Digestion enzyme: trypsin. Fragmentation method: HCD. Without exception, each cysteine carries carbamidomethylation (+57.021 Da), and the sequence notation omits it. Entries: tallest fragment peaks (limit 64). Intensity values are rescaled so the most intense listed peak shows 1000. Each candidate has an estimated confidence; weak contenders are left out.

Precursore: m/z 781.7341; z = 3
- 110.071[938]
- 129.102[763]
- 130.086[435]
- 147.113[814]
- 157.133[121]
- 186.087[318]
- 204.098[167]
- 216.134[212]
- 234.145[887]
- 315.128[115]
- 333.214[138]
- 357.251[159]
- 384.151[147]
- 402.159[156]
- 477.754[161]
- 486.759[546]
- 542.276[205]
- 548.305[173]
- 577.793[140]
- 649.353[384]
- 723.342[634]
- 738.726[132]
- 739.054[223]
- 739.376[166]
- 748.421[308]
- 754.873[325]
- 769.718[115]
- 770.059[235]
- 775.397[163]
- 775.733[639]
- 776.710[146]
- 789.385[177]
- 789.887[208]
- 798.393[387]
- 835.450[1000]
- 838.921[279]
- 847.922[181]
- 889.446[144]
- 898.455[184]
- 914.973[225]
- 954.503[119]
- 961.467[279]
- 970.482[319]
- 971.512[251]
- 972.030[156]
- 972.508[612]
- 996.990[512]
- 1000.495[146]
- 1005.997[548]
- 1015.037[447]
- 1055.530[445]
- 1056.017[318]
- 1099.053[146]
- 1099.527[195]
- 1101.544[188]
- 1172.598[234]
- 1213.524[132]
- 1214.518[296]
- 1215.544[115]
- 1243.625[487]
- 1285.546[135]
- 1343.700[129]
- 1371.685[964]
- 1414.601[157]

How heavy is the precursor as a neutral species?
2342.180 Da, calculated as (m/z − 1.00728) × 3.

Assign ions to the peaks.
| m/z | ion |
|---|---|
| 835.450 | y9 |
| 1371.685 | b13 |
| 110.071 | immonium H |
| 234.145 | y2 |
| 147.113 | y1 |
| 129.102 | y1-H2O |
| 775.733 | precursor-H2O+++ |
| 972.508 | y10 |
| 1005.997 | b20++ |
| 486.759 | y10++ |
| 996.990 | b20-H2O++ |
| 1243.625 | b12 |
| 1015.037 | y20++ |
| 1055.530 | b21++ |
| 130.086 | y1-NH3 |
| 798.393 | b15++ |
| 649.353 | y7 |
| 754.873 | b14++ |
| 970.482 | b19++ |
| 186.087 | internal GQ |
| 748.421 | y8 |
| 838.921 | b16-H2O++ |
| 961.467 | b19-H2O++ |
| 971.512 | y19++ |
| 1172.598 | b11 |
| 914.973 | y18++ |
| 216.134 | y2-H2O |
| 789.887 | b15-NH3++ |
| 542.276 | b10-H2O++ |
| 1101.544 | b10 |
| 898.455 | b17++ |
| 847.922 | b16++ |
| 789.385 | b15-H2O++ |
| 548.305 | y6 |
| 477.754 | y10-H2O++ |
| 402.159 | b4 |
| 384.151 | b4-H2O |
| 1099.053 | b22++ |
| 1000.495 | b9 |
| 889.446 | b17-H2O++ |
| 577.793 | b11-H2O++ |
| 333.214 | y3 |
| 1343.700 | y14 |
| 954.503 | y10-H2O |
| 315.128 | b3 |

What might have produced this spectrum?
  [Acetyl]-SGQSLTDRITAAQHSVTGSAVSK: very strong, 99%

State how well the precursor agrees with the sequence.
theoretical_mz=781.7348; error=-0.9 ppm.

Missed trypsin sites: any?
Number missed: 1, directly after R8.